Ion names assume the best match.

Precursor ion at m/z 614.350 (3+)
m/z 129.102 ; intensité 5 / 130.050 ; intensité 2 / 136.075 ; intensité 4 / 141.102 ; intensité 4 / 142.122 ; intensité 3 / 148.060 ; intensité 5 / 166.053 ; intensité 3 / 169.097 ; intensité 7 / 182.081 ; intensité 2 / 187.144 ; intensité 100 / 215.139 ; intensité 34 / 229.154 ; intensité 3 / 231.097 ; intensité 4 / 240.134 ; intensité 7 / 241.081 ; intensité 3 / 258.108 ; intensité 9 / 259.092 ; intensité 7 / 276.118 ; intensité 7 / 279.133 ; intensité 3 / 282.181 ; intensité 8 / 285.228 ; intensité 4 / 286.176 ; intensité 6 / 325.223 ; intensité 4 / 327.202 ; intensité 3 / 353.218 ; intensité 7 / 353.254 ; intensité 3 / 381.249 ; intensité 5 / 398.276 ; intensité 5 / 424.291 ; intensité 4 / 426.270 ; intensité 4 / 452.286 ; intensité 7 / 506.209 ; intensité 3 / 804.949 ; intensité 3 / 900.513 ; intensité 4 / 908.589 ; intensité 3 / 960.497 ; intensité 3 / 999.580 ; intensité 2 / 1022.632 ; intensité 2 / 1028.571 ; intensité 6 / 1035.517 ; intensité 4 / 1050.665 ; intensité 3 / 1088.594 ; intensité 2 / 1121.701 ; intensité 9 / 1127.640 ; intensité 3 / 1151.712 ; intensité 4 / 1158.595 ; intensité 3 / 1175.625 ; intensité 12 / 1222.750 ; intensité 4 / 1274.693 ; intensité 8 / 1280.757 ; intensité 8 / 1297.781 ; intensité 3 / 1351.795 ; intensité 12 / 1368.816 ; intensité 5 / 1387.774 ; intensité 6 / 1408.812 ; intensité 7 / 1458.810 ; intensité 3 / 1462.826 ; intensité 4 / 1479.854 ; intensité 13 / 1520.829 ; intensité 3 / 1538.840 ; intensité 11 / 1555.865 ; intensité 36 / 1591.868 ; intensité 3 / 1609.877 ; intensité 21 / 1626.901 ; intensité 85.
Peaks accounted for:
y1-18	130.050
internal AP-28	141.102
y1	148.060
internal AP	169.097
a2	187.144
b2	215.139
internal TE	231.097
internal APA	240.134
y2-18	258.108
y2-17	259.092
y2	276.118
internal IAP	282.181
b3	286.176
internal LNV	327.202
internal IAPA	353.218
internal PALV	381.249
y4	506.209
y15-18^2	804.949
y8	960.497
y9	1088.594
y10-17	1158.595
y10	1175.625
y11	1274.693
y12	1387.774
y13	1458.810
y14-17	1538.840
y14	1555.865
y15-17	1609.877
y15	1626.901
Plausible peptides:
1) TIAPALVSKKLNVTEQE (confidence 99%)
Modified residues: none; Matched intensity: 72%; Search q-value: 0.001; Taxon: Homo sapiens; Observed mass: 1840.028 Da; Order taken from the database: T1-I2, K10-V13, T14-E15

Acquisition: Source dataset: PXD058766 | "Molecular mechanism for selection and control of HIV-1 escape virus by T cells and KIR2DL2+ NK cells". The study's record names Homo sapiens and Human immunodeficiency virus 1. Sample details: strain: CD4.221-C*12:02; material: B lymphoblastoid cells; treatment: HIV-1 NL4-3 infection; genotype: virus wild type; time: 3 days post infection; extract: HLA class I peptides (W6/32 immunoprecipitation); fraction: odd fraction pool. The workflow contained no protease digestion step. Acquisition was done on Q Exactive HF.